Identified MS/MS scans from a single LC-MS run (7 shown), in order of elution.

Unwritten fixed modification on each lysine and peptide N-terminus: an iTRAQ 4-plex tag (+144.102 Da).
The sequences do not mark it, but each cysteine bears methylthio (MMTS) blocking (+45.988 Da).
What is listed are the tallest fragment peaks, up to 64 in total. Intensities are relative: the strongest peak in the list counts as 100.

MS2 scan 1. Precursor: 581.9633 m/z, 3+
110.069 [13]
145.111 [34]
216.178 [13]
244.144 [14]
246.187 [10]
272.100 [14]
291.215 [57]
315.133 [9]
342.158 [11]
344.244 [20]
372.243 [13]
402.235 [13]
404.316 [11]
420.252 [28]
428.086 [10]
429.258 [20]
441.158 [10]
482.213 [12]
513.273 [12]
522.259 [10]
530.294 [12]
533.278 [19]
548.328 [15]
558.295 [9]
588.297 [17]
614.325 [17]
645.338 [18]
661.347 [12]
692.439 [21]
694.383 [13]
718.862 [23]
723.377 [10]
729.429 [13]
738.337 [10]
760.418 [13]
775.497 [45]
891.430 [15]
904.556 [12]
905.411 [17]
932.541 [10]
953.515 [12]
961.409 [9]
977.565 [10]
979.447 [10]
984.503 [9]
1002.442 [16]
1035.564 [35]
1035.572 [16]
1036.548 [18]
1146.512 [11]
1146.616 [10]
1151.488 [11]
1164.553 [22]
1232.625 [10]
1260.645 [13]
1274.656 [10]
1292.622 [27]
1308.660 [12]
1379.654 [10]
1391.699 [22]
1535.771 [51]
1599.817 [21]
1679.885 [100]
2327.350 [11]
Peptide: VGAGSEMEM[Oxidation]KEK
Confidence: 0.85
Next best: VGAGSEM[Oxidation]EMKEK (confidence 0.10)
These differ only in where the modification sits.
Modifications: oxidation on M9; Molecular formula: C64[13C]9H126N17[15N]3O24S2; Error: -13.0 ppm
Explained peaks, taking the likeliest candidate:
110.069 [13] = ?
145.111 [34] = cleaved tag
216.178 [13] = ?
244.144 [14] = ?
246.187 [10] = ?
272.100 [14] = ?
291.215 [57] = y1
315.133 [9] = ?
342.158 [11] = ?
344.244 [20] = a3
372.243 [13] = b3
402.235 [13] = ?
404.316 [11] = ?
420.252 [28] = y2
428.086 [10] = ?
429.258 [20] = b4
441.158 [10] = ?
482.213 [12] = ?
513.273 [12] = ?
522.259 [10] = ?
530.294 [12] = ?
533.278 [19] = ?
548.328 [15] = ?
558.295 [9] = ?
588.297 [17] = ?
614.325 [17] = ?
645.338 [18] = b6
661.347 [12] = ?
692.439 [21] = ?
694.383 [13] = ?
718.862 [23] = ?
723.377 [10] = ?
729.429 [13] = ?
738.337 [10] = ?
760.418 [13] = ?
775.497 [45] = y4-CH4SO
891.430 [15] = ?
904.556 [12] = ?
905.411 [17] = b8
932.541 [10] = ?
953.515 [12] = ?
961.409 [9] = ?
977.565 [10] = ?
979.447 [10] = ?
984.503 [9] = ?
1002.442 [16] = ?
1035.564 [35] = ?
1035.572 [16] = y6-CH4SO
1036.548 [18] = ?
1146.512 [11] = ?
1146.616 [10] = ?
1151.488 [11] = ?
1164.553 [22] = ?
1232.625 [10] = ?
1260.645 [13] = b10-CH4SO
1274.656 [10] = ?
1292.622 [27] = ?
1308.660 [12] = ?
1379.654 [10] = ?
1391.699 [22] = ?
1535.771 [51] = ?
1599.817 [21] = ?
1679.885 [100] = ?
2327.350 [11] = ?

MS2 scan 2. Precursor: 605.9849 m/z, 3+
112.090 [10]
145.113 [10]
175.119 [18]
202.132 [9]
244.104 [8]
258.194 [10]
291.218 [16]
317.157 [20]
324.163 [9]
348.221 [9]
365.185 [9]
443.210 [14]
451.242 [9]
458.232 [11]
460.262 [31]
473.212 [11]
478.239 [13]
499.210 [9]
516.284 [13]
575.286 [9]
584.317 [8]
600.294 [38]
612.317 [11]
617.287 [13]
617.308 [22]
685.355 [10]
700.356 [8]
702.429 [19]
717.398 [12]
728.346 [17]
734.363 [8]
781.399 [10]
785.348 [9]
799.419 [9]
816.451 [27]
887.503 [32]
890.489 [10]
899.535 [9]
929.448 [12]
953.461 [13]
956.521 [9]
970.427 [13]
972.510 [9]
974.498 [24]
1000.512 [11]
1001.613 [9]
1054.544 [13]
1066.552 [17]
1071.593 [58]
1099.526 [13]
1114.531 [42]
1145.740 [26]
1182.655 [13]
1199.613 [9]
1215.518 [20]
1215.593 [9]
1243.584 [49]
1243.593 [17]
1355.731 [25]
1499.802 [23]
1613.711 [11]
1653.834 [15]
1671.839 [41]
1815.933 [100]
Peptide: GDGSRQPSANELTIAR
Confidence: 0.99
Modifications: only the fixed ones; Molecular formula: C71[13C]3H126N25[15N]O27; Error: -1.5 ppm
Explained peaks:
112.090 [10] = ?
145.113 [10] = ?
175.119 [18] = y1
202.132 [9] = b1
244.104 [8] = ?
258.194 [10] = ?
291.218 [16] = ?
317.157 [20] = b2
324.163 [9] = ?
348.221 [9] = ?
365.185 [9] = ?
443.210 [14] = ?
451.242 [9] = ?
458.232 [11] = ?
460.262 [31] = ?
473.212 [11] = ?
478.239 [13] = ?
499.210 [9] = ?
516.284 [13] = ?
575.286 [9] = ?
584.317 [8] = ?
600.294 [38] = b5-NH3
612.317 [11] = ?
617.287 [13] = ?
617.308 [22] = b5
685.355 [10] = ?
700.356 [8] = ?
702.429 [19] = ?
717.398 [12] = ?
728.346 [17] = b6-NH3
734.363 [8] = ?
781.399 [10] = ?
785.348 [9] = ?
799.419 [9] = y7-NH3
816.451 [27] = y7
887.503 [32] = y8
890.489 [10] = ?
899.535 [9] = ?
929.448 [12] = b8
953.461 [13] = ?
956.521 [9] = y9-H2O
970.427 [13] = ?
972.510 [9] = ?
974.498 [24] = ?
1000.512 [11] = b9
1001.613 [9] = ?
1054.544 [13] = y10-NH3
1066.552 [17] = ?
1071.593 [58] = y10
1099.526 [13] = ?
1114.531 [42] = b10
1145.740 [26] = ?
1182.655 [13] = ?
1199.613 [9] = ?
1215.518 [20] = ?
1215.593 [9] = a11
1243.584 [49] = b11
1243.593 [17] = ?
1355.731 [25] = y12
1499.802 [23] = y14
1613.711 [11] = ?
1653.834 [15] = ?
1671.839 [41] = ?
1815.933 [100] = ?

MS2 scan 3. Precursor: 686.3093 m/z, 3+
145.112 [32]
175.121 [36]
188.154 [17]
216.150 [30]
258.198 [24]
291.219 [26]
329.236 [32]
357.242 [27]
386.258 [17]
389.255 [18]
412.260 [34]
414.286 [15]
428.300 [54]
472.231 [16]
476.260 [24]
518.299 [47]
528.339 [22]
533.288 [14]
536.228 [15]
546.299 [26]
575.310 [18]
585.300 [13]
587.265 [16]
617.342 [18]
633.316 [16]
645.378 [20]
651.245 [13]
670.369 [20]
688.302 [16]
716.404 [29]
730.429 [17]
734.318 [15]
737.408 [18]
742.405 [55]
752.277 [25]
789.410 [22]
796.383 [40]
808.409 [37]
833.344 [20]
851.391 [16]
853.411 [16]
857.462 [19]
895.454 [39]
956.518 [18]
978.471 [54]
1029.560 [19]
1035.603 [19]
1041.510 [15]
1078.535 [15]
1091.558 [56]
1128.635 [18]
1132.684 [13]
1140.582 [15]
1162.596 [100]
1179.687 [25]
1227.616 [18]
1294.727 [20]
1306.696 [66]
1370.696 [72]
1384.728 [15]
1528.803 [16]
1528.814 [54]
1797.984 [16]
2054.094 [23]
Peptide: M[Oxidation]EDDTVFSDDPVATAQR
Confidence: 0.90
Modifications: oxidation on M1; Molecular formula: C82[13C]3H133N22[15N]O34S; Error: -5.6 ppm
Explained peaks:
145.112 [32] = cleaved tag
175.121 [36] = y1
188.154 [17] = ?
216.150 [30] = ?
258.198 [24] = ?
291.219 [26] = ?
329.236 [32] = ?
357.242 [27] = ?
386.258 [17] = ?
389.255 [18] = ?
412.260 [34] = ?
414.286 [15] = ?
428.300 [54] = ?
472.231 [16] = ?
476.260 [24] = ?
518.299 [47] = ?
528.339 [22] = ?
533.288 [14] = ?
536.228 [15] = b3
546.299 [26] = y5
575.310 [18] = ?
585.300 [13] = ?
587.265 [16] = ?
617.342 [18] = ?
633.316 [16] = ?
645.378 [20] = y6
651.245 [13] = b4
670.369 [20] = ?
688.302 [16] = ?
716.404 [29] = ?
730.429 [17] = ?
734.318 [15] = ?
737.408 [18] = ?
742.405 [55] = ?
752.277 [25] = b5
789.410 [22] = ?
796.383 [40] = ?
808.409 [37] = ?
833.344 [20] = b6-H2O
851.391 [16] = ?
853.411 [16] = ?
857.462 [19] = y8
895.454 [39] = ?
956.518 [18] = ?
978.471 [54] = ?
1029.560 [19] = ?
1035.603 [19] = ?
1041.510 [15] = y10-H2O
1078.535 [15] = ?
1091.558 [56] = ?
1128.635 [18] = ?
1132.684 [13] = ?
1140.582 [15] = ?
1162.596 [100] = ?
1179.687 [25] = ?
1227.616 [18] = ?
1294.727 [20] = ?
1306.696 [66] = ?
1370.696 [72] = ?
1384.728 [15] = ?
1528.803 [16] = ?
1528.814 [54] = ?
1797.984 [16] = ?
2054.094 [23] = ?

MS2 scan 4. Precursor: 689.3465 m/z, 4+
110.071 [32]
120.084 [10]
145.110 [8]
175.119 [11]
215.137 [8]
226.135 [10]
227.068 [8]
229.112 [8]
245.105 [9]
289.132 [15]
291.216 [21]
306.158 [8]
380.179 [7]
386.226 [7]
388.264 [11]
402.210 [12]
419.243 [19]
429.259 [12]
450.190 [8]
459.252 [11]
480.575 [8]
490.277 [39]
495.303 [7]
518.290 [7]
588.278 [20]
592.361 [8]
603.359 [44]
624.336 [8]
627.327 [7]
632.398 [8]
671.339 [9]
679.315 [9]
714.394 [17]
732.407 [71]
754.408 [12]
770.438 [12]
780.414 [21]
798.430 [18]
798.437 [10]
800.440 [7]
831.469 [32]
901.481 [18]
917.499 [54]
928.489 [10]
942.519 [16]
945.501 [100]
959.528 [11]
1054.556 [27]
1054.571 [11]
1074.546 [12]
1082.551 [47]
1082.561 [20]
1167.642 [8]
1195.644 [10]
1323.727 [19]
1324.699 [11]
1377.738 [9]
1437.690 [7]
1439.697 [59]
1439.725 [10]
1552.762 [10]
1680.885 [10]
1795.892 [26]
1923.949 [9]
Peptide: RQPGGGTFHIEDIQDQVELALMR
Confidence: 0.99
Modifications: only the fixed ones; Molecular formula: C116[13C]3H192N35[15N]O37S; Error: -17.1 ppm
Explained peaks:
110.071 [32] = imm(H)
120.084 [10] = ?
145.110 [8] = cleaved tag
175.119 [11] = y1
215.137 [8] = b2(2+)
226.135 [10] = ?
227.068 [8] = ?
229.112 [8] = ?
245.105 [9] = ?
289.132 [15] = y2-NH3
291.216 [21] = ?
306.158 [8] = y2
380.179 [7] = ?
386.226 [7] = ?
388.264 [11] = ?
402.210 [12] = y3-NH3
419.243 [19] = y3
429.259 [12] = ?
450.190 [8] = ?
459.252 [11] = ?
480.575 [8] = b12(3+)
490.277 [39] = y4
495.303 [7] = ?
518.290 [7] = ?
588.278 [20] = ?
592.361 [8] = ?
603.359 [44] = y5
624.336 [8] = ?
627.327 [7] = ?
632.398 [8] = ?
671.339 [9] = ?
679.315 [9] = ?
714.394 [17] = y6-H2O
732.407 [71] = y6
754.408 [12] = ?
770.438 [12] = a7
780.414 [21] = b7-H2O
798.430 [18] = ?
798.437 [10] = b7
800.440 [7] = ?
831.469 [32] = y7
901.481 [18] = ?
917.499 [54] = ?
928.489 [10] = b8-NH3
942.519 [16] = y8-NH3
945.501 [100] = b8
959.528 [11] = y8
1054.556 [27] = ?
1054.571 [11] = a9
1074.546 [12] = y9
1082.551 [47] = ?
1082.561 [20] = b9
1167.642 [8] = a10
1195.644 [10] = b10
1323.727 [19] = ?
1324.699 [11] = b11
1377.738 [9] = ?
1437.690 [7] = ?
1439.697 [59] = ?
1439.725 [10] = b12
1552.762 [10] = ?
1680.885 [10] = b14
1795.892 [26] = b15
1923.949 [9] = b16

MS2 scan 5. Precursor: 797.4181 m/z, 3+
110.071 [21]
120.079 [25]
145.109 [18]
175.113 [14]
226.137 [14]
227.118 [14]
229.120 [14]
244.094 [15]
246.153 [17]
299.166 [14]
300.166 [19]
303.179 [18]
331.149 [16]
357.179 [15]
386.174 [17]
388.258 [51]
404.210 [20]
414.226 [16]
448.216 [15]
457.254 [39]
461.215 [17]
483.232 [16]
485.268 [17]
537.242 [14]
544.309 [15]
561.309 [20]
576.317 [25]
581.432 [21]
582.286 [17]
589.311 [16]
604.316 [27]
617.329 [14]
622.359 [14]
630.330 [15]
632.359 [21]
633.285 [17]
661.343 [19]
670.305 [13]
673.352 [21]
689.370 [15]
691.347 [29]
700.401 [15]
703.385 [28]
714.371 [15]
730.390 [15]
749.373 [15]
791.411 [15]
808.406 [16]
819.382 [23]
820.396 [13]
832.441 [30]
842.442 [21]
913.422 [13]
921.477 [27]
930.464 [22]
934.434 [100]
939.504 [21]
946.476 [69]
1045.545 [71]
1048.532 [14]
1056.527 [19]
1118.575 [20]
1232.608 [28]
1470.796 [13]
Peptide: GTPGFSGADLANLVNEAALMAAR
Confidence: 0.99
Modifications: only the fixed ones; Molecular formula: C100[13C]3H168N29[15N]O33S; Error: +6.0 ppm
Explained peaks:
110.071 [21] = ?
120.079 [25] = imm(F)
145.109 [18] = cleaved tag
175.113 [14] = ?
226.137 [14] = ?
227.118 [14] = ?
229.120 [14] = internal DL
244.094 [15] = internal NE
246.153 [17] = y2
299.166 [14] = ?
300.166 [19] = y3-NH3
303.179 [18] = b2
331.149 [16] = ?
357.179 [15] = internal GADL
386.174 [17] = ?
388.258 [51] = ?
404.210 [20] = ?
414.226 [16] = ?
448.216 [15] = ?
457.254 [39] = b4
461.215 [17] = ?
483.232 [16] = ?
485.268 [17] = ?
537.242 [14] = ?
544.309 [15] = ?
561.309 [20] = y5
576.317 [25] = ?
581.432 [21] = ?
582.286 [17] = ?
589.311 [16] = ?
604.316 [27] = b5
617.329 [14] = ?
622.359 [14] = ?
630.330 [15] = ?
632.359 [21] = y6
633.285 [17] = ?
661.343 [19] = ?
670.305 [13] = ?
673.352 [21] = b6-H2O
689.370 [15] = ?
691.347 [29] = b6
700.401 [15] = ?
703.385 [28] = y7
714.371 [15] = ?
730.390 [15] = ?
749.373 [15] = ?
791.411 [15] = parent-H2O(3+)
808.406 [16] = ?
819.382 [23] = ?
820.396 [13] = ?
832.441 [30] = y8
842.442 [21] = ?
913.422 [13] = ?
921.477 [27] = ?
930.464 [22] = ?
934.434 [100] = b9
939.504 [21] = ?
946.476 [69] = y9
1045.545 [71] = y10
1048.532 [14] = ?
1056.527 [19] = ?
1118.575 [20] = b11
1232.608 [28] = b12
1470.796 [13] = ?

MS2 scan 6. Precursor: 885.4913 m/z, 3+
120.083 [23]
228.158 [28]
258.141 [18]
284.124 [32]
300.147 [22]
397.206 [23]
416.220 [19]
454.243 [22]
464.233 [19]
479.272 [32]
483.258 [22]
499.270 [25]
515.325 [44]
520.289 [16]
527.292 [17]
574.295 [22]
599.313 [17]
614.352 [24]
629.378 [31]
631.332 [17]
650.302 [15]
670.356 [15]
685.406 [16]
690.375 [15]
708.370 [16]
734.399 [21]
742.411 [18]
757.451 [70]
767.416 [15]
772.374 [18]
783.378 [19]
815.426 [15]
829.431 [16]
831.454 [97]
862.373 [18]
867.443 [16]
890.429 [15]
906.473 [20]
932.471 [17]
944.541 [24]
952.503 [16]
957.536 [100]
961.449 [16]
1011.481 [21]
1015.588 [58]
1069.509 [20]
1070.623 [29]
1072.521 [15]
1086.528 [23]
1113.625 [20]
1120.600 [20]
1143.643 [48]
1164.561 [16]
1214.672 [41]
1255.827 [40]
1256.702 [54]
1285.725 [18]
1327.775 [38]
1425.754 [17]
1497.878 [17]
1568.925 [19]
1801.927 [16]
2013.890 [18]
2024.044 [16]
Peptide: GLSLLEEAIADLAAGAAIPGEIIFR
Confidence: 0.90
Modifications: only the fixed ones; Molecular formula: C118[13C]3H200N29[15N]O36; Error: -11.0 ppm
Explained peaks:
120.083 [23] = imm(F)
228.158 [28] = ?
258.141 [18] = ?
284.124 [32] = internal PGE
300.147 [22] = ?
397.206 [23] = internal IPGE
416.220 [19] = ?
454.243 [22] = ?
464.233 [19] = ?
479.272 [32] = ?
483.258 [22] = ?
499.270 [25] = ?
515.325 [44] = b4
520.289 [16] = ?
527.292 [17] = ?
574.295 [22] = ?
599.313 [17] = ?
614.352 [24] = ?
629.378 [31] = ?
631.332 [17] = ?
650.302 [15] = ?
670.356 [15] = ?
685.406 [16] = ?
690.375 [15] = ?
708.370 [16] = ?
734.399 [21] = ?
742.411 [18] = ?
757.451 [70] = b6
767.416 [15] = ?
772.374 [18] = ?
783.378 [19] = ?
815.426 [15] = ?
829.431 [16] = ?
831.454 [97] = y7
862.373 [18] = ?
867.443 [16] = ?
890.429 [15] = ?
906.473 [20] = ?
932.471 [17] = ?
944.541 [24] = y8
952.503 [16] = ?
957.536 [100] = b8
961.449 [16] = ?
1011.481 [21] = ?
1015.588 [58] = y9
1069.509 [20] = ?
1070.623 [29] = b9
1072.521 [15] = ?
1086.528 [23] = ?
1113.625 [20] = ?
1120.600 [20] = ?
1143.643 [48] = y11
1164.561 [16] = ?
1214.672 [41] = y12
1255.827 [40] = ?
1256.702 [54] = b11
1285.725 [18] = y13
1327.775 [38] = ?
1425.754 [17] = ?
1497.878 [17] = ?
1568.925 [19] = ?
1801.927 [16] = ?
2013.890 [18] = ?
2024.044 [16] = ?

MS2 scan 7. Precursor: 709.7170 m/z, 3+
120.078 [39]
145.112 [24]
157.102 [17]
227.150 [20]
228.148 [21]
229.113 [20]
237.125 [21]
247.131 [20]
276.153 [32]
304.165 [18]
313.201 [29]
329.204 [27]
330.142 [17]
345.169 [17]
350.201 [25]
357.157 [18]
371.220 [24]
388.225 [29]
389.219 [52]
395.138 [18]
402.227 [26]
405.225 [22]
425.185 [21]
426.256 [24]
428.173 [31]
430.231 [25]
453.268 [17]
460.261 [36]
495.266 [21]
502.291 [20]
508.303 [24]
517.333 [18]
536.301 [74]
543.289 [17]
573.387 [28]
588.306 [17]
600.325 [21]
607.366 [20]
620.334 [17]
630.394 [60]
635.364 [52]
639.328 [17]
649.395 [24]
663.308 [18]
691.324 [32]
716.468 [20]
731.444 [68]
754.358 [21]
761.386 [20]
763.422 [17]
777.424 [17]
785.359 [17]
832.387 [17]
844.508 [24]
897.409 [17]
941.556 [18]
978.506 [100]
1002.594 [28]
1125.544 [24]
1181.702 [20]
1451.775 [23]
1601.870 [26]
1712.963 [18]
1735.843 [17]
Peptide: MLFVLDDFGTLTGLITAR
Confidence: 0.90
Modifications: only the fixed ones; Molecular formula: C95[13C]3H159N22[15N]O27S; Error: -13.0 ppm
Explained peaks:
120.078 [39] = imm(F)
145.112 [24] = ?
157.102 [17] = ?
227.150 [20] = ?
228.148 [21] = ?
229.113 [20] = ?
237.125 [21] = ?
247.131 [20] = ?
276.153 [32] = b1
304.165 [18] = ?
313.201 [29] = ?
329.204 [27] = ?
330.142 [17] = ?
345.169 [17] = ?
350.201 [25] = ?
357.157 [18] = ?
371.220 [24] = b2-H2O
388.225 [29] = ?
389.219 [52] = ?
395.138 [18] = ?
402.227 [26] = ?
405.225 [22] = ?
425.185 [21] = ?
426.256 [24] = ?
428.173 [31] = ?
430.231 [25] = ?
453.268 [17] = ?
460.261 [36] = ?
495.266 [21] = ?
502.291 [20] = ?
508.303 [24] = a3
517.333 [18] = ?
536.301 [74] = b3
543.289 [17] = ?
573.387 [28] = ?
588.306 [17] = ?
600.325 [21] = ?
607.366 [20] = ?
620.334 [17] = ?
630.394 [60] = y6
635.364 [52] = b4
639.328 [17] = ?
649.395 [24] = ?
663.308 [18] = ?
691.324 [32] = ?
716.468 [20] = ?
731.444 [68] = y7
754.358 [21] = ?
761.386 [20] = ?
763.422 [17] = ?
777.424 [17] = ?
785.359 [17] = ?
832.387 [17] = ?
844.508 [24] = ?
897.409 [17] = ?
941.556 [18] = ?
978.506 [100] = b7
1002.594 [28] = y10
1125.544 [24] = ?
1181.702 [20] = ?
1451.775 [23] = ?
1601.870 [26] = ?
1712.963 [18] = ?
1735.843 [17] = ?

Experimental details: Organism(s): Acidithiobacillus ferrooxidans ATCC 53993. Recorded for this sample: strain: ATCC 53993; material: cells; itraq mix: control (114), adapted to 100 mM CdSO4 (115), 60 min shock in 75 mM CdSO4 (116). Protease used: trypsin. The instrument was TripleTOF 5600.